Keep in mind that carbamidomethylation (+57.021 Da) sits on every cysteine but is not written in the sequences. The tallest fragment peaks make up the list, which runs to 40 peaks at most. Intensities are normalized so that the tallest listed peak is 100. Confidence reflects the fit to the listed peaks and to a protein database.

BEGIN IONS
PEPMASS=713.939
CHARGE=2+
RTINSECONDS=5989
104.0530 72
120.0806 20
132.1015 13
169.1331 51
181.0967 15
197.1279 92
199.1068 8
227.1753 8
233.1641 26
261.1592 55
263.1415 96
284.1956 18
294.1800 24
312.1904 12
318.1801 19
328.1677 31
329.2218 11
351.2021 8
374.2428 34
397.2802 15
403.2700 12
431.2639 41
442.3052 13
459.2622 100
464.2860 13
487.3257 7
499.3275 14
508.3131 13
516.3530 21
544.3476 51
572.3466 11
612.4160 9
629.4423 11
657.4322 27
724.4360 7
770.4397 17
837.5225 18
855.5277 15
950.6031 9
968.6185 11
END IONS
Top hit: FLLIGLPTIPVML (99%)
Mods: none | Elemental formula: C71H119N13O15S | Intensity explained: 85% | Cleavages seen: 9 of 12 | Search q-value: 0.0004 | Protein match: E3 ubiquitin-protein ligase MARCHF5 (MARCHF5, Q9NX47) | Location: 141-153 | Observed mass: 1425.863 Da | Stretches of unproven order: F1-L2, P7-T8, P10-V11
Interpreted peaks: immonium M = 104.05; immonium F = 120.08; y1 = 132.10; int. PV-28 = 169.13; int. PT-18 = 181.10; int. PV = 197.13; int. PT = 199.11; int. LL = 227.18; a2 = 233.16; b2 = 261.16; y2 = 263.14; int. LIG = 284.20; int. LPT-18 = 294.18; int. LPT = 312.19; int. PVM = 328.17; b3 = 374.24; int. LLIG = 397.28; y4 = 459.26; b4 = 487.33; int. PTIPV = 508.31; a5 = 516.35; b5 = 544.35; y5 = 572.35; b6 = 657.43; y7 = 770.44; b8-18 = 837.52; b8 = 855.53; b9-18 = 950.60; b9 = 968.62

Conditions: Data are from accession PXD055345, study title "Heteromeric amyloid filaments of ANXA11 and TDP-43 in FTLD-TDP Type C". This sample is of Homo sapiens origin. The sample: material: prefrontal cortex, sarkosyl-insoluble filament extract; clinical group: FTLD-TDP type C; extract: sarkosyl-insoluble, chymotrypsin digest; fraction: 5. enzyme=chymotrypsin. The fragmentation method was HCD, and the measurements were made on Q Exactive Plus.